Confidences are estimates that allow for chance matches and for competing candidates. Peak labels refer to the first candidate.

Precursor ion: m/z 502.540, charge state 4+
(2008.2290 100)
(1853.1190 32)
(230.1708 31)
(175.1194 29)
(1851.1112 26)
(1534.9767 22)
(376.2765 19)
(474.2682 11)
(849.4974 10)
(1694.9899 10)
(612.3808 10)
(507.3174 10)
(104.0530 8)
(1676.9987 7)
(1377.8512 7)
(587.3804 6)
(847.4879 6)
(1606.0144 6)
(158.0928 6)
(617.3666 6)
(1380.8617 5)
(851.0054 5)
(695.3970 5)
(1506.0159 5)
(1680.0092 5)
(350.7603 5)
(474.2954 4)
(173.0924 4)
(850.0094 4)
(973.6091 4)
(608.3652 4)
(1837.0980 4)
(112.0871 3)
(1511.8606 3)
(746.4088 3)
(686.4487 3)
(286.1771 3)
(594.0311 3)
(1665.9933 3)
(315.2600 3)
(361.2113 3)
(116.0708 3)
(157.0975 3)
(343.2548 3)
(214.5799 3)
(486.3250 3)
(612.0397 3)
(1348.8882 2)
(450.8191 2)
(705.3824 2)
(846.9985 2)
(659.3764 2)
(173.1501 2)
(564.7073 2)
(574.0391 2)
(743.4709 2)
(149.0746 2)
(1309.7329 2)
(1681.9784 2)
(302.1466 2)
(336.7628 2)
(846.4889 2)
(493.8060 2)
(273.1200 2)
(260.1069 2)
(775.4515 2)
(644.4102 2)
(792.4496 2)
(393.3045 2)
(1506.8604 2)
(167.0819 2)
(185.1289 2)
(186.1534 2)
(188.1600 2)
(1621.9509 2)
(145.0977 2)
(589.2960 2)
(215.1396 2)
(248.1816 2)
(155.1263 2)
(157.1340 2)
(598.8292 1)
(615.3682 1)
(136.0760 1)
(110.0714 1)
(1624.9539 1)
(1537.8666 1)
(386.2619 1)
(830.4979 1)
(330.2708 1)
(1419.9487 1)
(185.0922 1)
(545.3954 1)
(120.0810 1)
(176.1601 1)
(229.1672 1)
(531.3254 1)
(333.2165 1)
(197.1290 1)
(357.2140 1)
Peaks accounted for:
376.2765 → y1
507.3174 → y2
608.3652 → y3
695.3970 → y4
792.4496 → y5
260.1069 → b2
617.3666 → b3
746.4088 → b4
104.0530 → imm M
230.1708 → cleaved tag
Proposed peptide: MQK(tmt)EITALAPSTMK(tmt) (0.90)
Backbone bonds with an ion: 8 of 13
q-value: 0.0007
Residues whose order the peaks leave open: M1-Q2, I5-A9

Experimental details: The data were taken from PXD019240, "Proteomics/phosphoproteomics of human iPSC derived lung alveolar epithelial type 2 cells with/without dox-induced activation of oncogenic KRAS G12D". Taxon: Homo sapiens. Conditions of this sample: strain: iPSC line with NKX2-1 GFP and SFTPC tdTomato reporters; material: iPSC-derived alveolar epithelial type 2 cells; genotype: doxycycline-inducible KRAS G12D in AAVS1; extract: whole proteome; tmt mix: doxycycline vs vehicle. The proteins had been digested by trypsin. Acquisition was done on Q Exactive HF-X. Multiply charged fragments may be listed at their singly charged m/z, since the data were charge-deconvoluted.